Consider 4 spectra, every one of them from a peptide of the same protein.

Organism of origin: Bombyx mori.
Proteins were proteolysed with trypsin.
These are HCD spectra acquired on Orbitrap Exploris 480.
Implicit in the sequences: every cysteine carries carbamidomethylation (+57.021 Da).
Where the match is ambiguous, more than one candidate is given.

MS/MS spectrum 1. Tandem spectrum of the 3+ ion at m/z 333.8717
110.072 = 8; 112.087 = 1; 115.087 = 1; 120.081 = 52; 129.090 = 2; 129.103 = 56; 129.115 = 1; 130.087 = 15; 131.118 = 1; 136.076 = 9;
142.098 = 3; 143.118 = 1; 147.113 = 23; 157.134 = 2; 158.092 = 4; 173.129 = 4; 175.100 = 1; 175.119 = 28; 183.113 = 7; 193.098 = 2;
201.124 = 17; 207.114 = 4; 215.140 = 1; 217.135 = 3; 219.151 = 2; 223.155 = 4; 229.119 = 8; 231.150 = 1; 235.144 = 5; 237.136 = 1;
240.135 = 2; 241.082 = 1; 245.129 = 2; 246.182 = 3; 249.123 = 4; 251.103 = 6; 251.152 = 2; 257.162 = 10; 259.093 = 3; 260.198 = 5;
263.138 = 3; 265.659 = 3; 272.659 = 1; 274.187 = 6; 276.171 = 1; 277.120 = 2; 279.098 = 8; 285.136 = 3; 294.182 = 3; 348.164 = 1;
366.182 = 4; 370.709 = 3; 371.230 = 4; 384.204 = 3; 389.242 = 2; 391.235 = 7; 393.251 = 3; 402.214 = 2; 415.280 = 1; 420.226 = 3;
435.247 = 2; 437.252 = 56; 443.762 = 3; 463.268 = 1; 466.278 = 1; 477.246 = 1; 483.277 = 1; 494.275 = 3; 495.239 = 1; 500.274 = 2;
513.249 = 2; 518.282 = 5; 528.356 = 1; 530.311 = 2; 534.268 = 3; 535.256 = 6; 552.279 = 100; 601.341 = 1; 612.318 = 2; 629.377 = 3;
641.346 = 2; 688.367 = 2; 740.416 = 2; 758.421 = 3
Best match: LKEVHFVK
Certainty: near certain
Marked peaks: Imm-H = 110.072 | Imm-F = 120.081 | y1-H2O+ = 129.103 | y1-NH3+ = 130.087 | y1+ = 147.113 | y2+ = 246.182 | y4++ = 265.659 | y6-H2O++ = 370.709 | b3+ = 371.230 | int VHF = 384.204 | y3+ = 393.251 | y7-NH3++ = 435.247 | y7++ = 443.762 | int KEVH = 494.275 | int EVHF = 513.249 | y4+ = 530.311 | y5+ = 629.377 | y6-H2O+ = 740.416 | y6+ = 758.421

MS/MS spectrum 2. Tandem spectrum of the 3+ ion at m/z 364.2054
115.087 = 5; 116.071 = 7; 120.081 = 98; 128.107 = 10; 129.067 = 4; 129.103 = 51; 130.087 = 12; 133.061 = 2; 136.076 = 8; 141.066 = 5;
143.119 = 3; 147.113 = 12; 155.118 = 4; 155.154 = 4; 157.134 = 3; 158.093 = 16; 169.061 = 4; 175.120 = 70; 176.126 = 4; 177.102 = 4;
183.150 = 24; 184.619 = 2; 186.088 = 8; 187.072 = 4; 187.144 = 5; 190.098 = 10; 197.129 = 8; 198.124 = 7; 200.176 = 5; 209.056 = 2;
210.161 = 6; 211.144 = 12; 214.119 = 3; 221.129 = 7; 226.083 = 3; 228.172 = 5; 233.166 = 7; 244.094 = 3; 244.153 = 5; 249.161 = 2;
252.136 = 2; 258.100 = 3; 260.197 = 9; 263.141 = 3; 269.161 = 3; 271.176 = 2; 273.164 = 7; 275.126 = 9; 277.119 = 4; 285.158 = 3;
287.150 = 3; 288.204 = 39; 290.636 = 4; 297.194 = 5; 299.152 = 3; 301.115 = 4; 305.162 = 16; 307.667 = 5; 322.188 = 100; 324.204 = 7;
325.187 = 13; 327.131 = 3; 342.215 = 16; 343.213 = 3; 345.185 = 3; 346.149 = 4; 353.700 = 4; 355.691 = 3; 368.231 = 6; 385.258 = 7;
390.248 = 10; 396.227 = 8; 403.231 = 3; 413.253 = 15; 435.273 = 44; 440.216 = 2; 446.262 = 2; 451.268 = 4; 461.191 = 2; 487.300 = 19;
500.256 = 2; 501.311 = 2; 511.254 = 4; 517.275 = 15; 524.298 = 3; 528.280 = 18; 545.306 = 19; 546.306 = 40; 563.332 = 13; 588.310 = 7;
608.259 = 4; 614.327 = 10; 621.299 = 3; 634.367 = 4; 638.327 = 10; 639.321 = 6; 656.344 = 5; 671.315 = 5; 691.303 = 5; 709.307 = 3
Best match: KVNADQLFR
Certainty: near certain
Marked peaks: Imm-F = 120.081 | y1-NH3+ = 158.093 | y1+ = 175.120 | int NA = 186.088 | int AD = 187.072 | b4-H2O++ = 198.124 | a2+ = 200.176 | b2-H2O+ = 210.161 | b2-NH3+ = 211.144 | int VN = 214.119 | b2+ = 228.172 | int DQ = 244.094 | int VNA = 285.158 | int NAD = 301.115 | y2-NH3+ = 305.162 | y2+ = 322.188 | b3-H2O+ = 324.204 | b3-NH3+ = 325.187 | b3+ = 342.215 | a4+ = 385.258 | b4-NH3+ = 396.227 | b4+ = 413.253 | y3+ = 435.273 | b5-NH3+ = 511.254 | b5+ = 528.280 | y4-NH3+ = 546.306 | y4+ = 563.332 | b6-H2O+ = 638.327 | b6+ = 656.344
Likely interfering peptide: HHEGFTLFPSKR (4+), giving b2+ = 275.126 | y3+ = 390.248 | b4+ = 461.191 | y4+ = 487.300 | b5+ = 608.259 | y5+ = 634.367 | b6+ = 709.307

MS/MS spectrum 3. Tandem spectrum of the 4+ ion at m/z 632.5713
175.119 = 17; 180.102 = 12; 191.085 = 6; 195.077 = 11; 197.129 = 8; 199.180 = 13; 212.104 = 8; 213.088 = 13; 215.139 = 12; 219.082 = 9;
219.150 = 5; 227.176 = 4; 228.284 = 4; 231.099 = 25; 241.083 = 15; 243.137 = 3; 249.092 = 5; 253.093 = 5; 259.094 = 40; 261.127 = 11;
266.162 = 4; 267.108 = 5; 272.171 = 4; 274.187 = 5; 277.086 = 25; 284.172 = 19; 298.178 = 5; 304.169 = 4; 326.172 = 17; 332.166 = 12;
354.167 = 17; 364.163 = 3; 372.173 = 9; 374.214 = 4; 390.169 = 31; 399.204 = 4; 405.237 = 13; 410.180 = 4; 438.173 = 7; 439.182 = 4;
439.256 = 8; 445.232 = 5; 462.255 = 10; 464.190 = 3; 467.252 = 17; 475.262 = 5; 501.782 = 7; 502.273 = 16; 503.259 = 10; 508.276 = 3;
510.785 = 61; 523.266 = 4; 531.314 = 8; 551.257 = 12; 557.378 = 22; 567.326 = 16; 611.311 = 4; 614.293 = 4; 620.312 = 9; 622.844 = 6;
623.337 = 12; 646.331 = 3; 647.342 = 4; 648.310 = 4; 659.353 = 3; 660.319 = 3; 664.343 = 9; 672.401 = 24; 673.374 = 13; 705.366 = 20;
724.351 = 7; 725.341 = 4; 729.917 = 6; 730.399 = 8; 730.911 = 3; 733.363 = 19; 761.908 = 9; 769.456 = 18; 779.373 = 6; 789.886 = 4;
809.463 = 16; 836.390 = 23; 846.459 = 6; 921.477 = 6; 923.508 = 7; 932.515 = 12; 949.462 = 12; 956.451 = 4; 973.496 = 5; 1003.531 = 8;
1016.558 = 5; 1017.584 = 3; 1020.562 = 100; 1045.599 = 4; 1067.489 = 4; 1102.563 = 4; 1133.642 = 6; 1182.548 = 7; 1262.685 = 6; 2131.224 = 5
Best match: DNAHLLDGLLPEHEKDAFLDHK
Certainty: near certain
Marked peaks: y2-H2O+ = 266.162 | y2+ = 284.172 | y3+ = 399.204 | b8-NH3++ = 410.180 | b4+ = 438.173 | b10-NH3++ = 523.266 | b5+ = 551.257 | y10-H2O++ = 611.311 | y10++ = 620.312 | b6-H2O+ = 646.331 | y5+ = 659.353 | b6+ = 664.343 | y12-H2O++ = 724.351 | y6+ = 730.399 | y12++ = 733.363 | b7+ = 779.373 | y13++ = 789.886 | b8+ = 836.390 | a9+ = 921.477 | b9+ = 949.462 | y8+ = 973.496 | y9+ = 1102.563 | b21-NH3++ = 1182.548
Likely interfering peptide: EELLM(ox)EIPNHDALVVR (3+), giving y1+ = 175.119 | b2+ = 259.094 | y2+ = 274.187 | y5+ = 557.378 | y6+ = 672.401 | y7+ = 809.463 | y8+ = 923.508 | y9+ = 1020.562 | y10+ = 1133.642 | y11+ = 1262.685

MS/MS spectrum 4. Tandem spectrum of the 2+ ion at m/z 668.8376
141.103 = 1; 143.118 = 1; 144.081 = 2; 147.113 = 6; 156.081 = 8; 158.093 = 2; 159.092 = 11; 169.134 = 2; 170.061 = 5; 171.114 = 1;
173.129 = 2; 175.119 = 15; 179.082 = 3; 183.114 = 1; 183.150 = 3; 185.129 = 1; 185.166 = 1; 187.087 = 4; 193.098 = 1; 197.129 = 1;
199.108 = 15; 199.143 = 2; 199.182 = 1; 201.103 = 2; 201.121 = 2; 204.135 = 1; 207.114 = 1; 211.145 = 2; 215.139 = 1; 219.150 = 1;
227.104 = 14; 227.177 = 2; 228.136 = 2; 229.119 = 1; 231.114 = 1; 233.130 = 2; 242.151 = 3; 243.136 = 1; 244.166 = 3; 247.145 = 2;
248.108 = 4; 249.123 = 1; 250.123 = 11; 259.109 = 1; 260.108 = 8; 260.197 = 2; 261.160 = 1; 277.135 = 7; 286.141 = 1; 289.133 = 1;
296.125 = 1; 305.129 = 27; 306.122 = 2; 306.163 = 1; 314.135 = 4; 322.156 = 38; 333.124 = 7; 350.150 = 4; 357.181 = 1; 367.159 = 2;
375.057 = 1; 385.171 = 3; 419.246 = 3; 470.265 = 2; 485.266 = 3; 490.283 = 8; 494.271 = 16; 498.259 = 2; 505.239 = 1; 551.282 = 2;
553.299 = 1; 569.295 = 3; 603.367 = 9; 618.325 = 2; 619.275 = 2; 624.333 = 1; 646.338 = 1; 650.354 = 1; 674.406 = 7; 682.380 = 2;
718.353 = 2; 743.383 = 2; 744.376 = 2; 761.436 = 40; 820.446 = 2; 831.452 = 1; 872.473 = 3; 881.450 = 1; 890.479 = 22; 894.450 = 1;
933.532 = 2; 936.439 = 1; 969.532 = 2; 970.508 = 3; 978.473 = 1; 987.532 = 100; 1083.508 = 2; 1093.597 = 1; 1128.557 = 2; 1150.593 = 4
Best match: WYPESALALMR
Certainty: near certain
Marked peaks: y1-NH3+ = 158.093 | Imm-W = 159.092 | y1+ = 175.119 | int AL = 185.129 | int PE-CO = 199.108 | int PE = 227.104 | y2-NH3+ = 289.133 | int PES-H2O = 296.125 | y2+ = 306.163 | int PES = 314.135 | a2+ = 322.156 | b2+ = 350.150 | int PESA = 385.171 | y3+ = 419.246 | y9-H2O++ = 485.266 | y4+ = 490.283 | y9++ = 494.271 | int PESAL = 498.259 | int PESALA = 569.295 | y5+ = 603.367 | y6+ = 674.406 | y7+ = 761.436 | y8-H2O+ = 872.473 | y8+ = 890.479 | y9-H2O+ = 969.532 | y9-NH3+ = 970.508 | y9+ = 987.532 | y10+ = 1150.593

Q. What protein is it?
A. CRAL-TRIO domain-containing protein (A0A8R1WMT8).

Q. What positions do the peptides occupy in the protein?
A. WYPESALALMR (68-78), DNAHLLDGLLPEHEKDAFLDHK (86-107), KVNADQLFR (135-143), LKEVHFVK (200-207).

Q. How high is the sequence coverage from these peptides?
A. Sequence coverage: 50/291 residues, 17%.